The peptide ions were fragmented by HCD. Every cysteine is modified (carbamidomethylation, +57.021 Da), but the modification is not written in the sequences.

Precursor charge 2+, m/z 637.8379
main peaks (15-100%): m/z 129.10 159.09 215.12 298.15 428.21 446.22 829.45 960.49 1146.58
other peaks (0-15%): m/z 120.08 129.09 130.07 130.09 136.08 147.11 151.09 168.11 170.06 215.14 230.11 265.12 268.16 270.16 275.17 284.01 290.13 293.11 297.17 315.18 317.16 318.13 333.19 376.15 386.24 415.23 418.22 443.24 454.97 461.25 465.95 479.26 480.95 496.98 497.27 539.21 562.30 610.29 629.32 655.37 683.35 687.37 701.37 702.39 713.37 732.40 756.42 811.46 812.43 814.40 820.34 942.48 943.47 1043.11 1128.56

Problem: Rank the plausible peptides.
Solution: KWMPGITQWK
Estimated probability: 99%
Also possible: -

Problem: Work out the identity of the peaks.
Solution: 147.11 -> y1+, 333.19 -> y2+, 461.25 -> y3+, 562.30 -> y4+, 732.40 -> y6+, 829.45 -> y7+, 415.23 -> y7++, 960.49 -> y8+, 1146.58 -> y9+, 315.18 -> b2+, 446.22 -> b3+, 713.37 -> b6+, 942.48 -> b8+, 1128.56 -> b9+, 129.10 -> y1-H2O+, 130.09 -> y1-NH3+, 443.24 -> y3-H2O+, 812.43 -> y7-NH3+, 943.47 -> y8-NH3+, 297.17 -> b2-H2O+, 298.15 -> b2-NH3+, 428.21 -> b3-H2O+, 418.22 -> a3+, 629.32 -> prec-NH3++, 215.14 -> IT internal, 230.11 -> TQ internal, 268.16 -> PGI internal, 290.13 -> WM-CO internal, 318.13 -> WM internal, 497.27 -> PGITQ internal, 683.35 -> PGITQW internal, 159.09 -> immonium W

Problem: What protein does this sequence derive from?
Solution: RNA cytosine C(5)-methyltransferase NSUN2 (NSUN2, Q08J23), residues 356 to 365.